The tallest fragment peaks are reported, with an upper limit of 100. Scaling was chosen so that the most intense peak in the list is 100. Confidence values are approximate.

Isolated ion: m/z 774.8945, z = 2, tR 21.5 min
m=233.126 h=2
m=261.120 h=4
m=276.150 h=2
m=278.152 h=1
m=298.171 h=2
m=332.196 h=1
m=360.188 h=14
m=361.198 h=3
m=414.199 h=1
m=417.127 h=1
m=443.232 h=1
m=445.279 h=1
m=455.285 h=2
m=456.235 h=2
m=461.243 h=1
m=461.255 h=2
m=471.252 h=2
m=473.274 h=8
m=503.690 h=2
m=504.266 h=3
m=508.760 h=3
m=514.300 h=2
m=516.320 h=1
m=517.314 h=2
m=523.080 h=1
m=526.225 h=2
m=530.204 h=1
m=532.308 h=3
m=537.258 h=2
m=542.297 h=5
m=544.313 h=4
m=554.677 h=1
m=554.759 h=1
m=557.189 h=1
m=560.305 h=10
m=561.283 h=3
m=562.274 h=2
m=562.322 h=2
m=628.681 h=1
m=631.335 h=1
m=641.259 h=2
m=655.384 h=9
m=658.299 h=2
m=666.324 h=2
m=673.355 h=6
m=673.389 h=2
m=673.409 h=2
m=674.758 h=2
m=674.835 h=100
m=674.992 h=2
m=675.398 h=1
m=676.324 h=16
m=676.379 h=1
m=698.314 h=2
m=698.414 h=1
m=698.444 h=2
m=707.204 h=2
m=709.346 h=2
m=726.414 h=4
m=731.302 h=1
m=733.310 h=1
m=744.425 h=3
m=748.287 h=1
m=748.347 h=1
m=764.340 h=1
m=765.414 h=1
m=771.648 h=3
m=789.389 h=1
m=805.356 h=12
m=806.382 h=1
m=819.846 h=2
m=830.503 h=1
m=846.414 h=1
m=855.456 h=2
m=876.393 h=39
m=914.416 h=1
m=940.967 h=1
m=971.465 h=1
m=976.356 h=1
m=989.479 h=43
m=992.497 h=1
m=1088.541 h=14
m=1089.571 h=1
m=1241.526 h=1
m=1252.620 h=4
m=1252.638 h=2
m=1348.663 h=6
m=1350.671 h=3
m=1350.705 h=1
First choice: SLPYVLAEN(deam)GDIEK
ID confidence: high, 95%
Calculated monoisotopic mass: 1547.7719 Da
Intensity explained: 76%
Backbone bonds with an ion: 9 of 13
Protein: Peptidase A1 domain-containing protein (DAPK24_013070, A0AAV5R0D7)
Protein's organism: Pichia kluyveri
Labelled peaks: 674.84: y12++; 989.48: y9+; 876.39: y8+; 676.32: y6+; 360.19: PYV internal; 1088.54: y10+; 805.36: y7+; 560.31: b5+; 655.38: b6-H2O+; 473.27: LPYV internal; 673.36: PYVLAE internal; 1348.66: y12+; 542.30: b5-H2O+; 726.41: b7-H2O+; 544.31: PYVLA internal; 532.31: a5+; 561.28: y5+; 744.43: b7+; 504.27: y4+; 673.39: b6+; 855.46: b8-H2O+; 658.30: y6-H2O+; 298.17: b3+; 666.32: y12-NH3++; 461.24: b4+; 417.13: EN(deam)GD internal; 443.23: b4-H2O+; 971.47: b9-NH3+

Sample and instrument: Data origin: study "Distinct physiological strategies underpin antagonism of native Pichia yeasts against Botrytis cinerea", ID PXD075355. The study covers Pichia kudriavzevii and Pichia kluyveri. Sample details: material: cells from culture; treatment: mono-culture. Enzyme used for proteolysis: trypsin. Which instrument? timsTOF Pro.